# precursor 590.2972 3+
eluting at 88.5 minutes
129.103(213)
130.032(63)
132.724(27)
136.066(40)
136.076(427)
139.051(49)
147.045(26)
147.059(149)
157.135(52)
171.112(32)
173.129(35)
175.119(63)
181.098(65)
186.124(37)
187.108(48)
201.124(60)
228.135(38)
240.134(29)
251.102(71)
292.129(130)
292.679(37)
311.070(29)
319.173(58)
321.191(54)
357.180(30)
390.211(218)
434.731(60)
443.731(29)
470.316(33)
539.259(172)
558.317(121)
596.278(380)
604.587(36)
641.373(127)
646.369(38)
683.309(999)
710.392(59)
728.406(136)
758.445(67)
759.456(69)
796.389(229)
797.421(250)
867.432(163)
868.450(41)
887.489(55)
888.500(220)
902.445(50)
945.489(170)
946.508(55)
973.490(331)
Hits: unknown

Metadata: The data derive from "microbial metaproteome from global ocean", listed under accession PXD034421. Taxon: Escherichia coli. Experimental condition: material: seawater plankton. Proteins were cut into peptides with trypsin. Measurements were performed with Q Exactive as the instrument.